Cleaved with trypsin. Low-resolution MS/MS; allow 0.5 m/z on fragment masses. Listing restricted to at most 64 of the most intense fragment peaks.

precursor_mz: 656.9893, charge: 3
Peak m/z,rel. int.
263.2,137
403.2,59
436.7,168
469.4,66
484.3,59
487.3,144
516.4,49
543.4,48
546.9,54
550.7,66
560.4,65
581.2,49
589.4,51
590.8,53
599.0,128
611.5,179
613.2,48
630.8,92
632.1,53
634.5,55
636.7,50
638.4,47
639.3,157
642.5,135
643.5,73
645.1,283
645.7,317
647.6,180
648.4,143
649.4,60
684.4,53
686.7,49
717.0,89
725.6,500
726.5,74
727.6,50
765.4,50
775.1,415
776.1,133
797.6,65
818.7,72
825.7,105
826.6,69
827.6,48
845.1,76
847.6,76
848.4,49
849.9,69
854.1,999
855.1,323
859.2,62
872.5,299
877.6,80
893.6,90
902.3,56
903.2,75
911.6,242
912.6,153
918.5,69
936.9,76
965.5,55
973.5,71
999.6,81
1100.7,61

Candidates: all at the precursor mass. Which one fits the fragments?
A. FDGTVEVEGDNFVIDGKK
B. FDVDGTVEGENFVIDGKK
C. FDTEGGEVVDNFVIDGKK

Answer: A (FDGTVEVEGDNFVIDGKK). Matched b and y fragment ions: 12 for A, 5 for B and 5 for C.

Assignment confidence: 99%
Ions assigned: b2 263.2; b4-H2O 403.2; y10^2 546.9; y5 560.4; y11^2 611.5; y6-NH3 642.5; y6-NH3 iso1 643.5; y13^2 725.6; y14^2 775.1; y15^2 825.7; y16^2 854.1; y17^2 911.6